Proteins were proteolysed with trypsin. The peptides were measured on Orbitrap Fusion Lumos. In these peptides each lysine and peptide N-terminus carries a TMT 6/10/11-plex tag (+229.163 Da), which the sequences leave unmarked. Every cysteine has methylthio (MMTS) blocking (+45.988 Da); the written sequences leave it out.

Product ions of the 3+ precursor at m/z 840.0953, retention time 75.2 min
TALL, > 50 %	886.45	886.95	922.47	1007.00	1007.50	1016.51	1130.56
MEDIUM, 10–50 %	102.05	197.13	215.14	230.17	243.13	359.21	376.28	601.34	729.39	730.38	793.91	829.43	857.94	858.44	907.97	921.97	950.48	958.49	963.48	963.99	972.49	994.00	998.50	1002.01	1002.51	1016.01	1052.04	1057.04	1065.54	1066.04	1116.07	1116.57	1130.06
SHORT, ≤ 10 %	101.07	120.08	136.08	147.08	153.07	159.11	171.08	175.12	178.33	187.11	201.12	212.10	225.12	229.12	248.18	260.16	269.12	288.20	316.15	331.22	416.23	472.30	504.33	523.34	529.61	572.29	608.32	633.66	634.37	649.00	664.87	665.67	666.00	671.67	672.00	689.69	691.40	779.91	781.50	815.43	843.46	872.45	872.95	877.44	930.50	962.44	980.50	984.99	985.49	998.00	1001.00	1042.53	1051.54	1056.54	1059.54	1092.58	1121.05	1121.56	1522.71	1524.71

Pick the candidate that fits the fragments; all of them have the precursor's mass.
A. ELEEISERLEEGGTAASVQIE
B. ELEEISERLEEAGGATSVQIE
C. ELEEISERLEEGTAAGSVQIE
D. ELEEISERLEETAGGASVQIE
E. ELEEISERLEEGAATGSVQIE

The peptide is ELEEISERLEEAGGATSVQIE (B). Per candidate, the matched b and y ions number 14 for A, 18 for B, 15 for C, 14 for D and 15 for E.

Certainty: 99%
Peak labels: 359.21 (b1 +E), 472.30 (b2 +L), 601.34 (b3 +E), 730.38 (b4 +E), 843.46 (b5 +I), 930.50 (b6 +S), 1059.54 (b7 +E), 608.32 (b8^2 +R), 664.87 (b9^2 +L), 729.39 (b10^2 +E), 793.91 (b11^2 +E), 829.43 (b12^2 +A), 857.94 (b13^2 +G), 886.45 (b14^2 +G), 921.97 (b15^2 +A), 972.49 (b16^2 +T), 1016.01 (b17^2 +S), 1065.54 (b18^2 +V), 243.13 (y2-H2O), 877.44 (b14-H2O^2), 963.48 (b16-H2O^2), 1007.00 (b17-H2O^2), 1007.50 (b17-NH3^2), 1056.54 (b18-H2O^2), 1057.04 (b18-NH3^2), 1121.05 (b19-NH3^2), 331.22 (a1), 159.11 (int. SV-CO), 187.11 (int. SV), 201.12 (int. IS), 101.07 (Q immonium), 102.05 (E immonium), 230.17 (cleaved tag), 858.44 (b13^2+i), 886.95 (b14^2+i), 922.47 (b15^2+i), 963.99 (b16-H2O^2+i), 1016.51 (b17^2+i), 1066.04 (b18^2+i), 1121.56 (b19-NH3^2+i)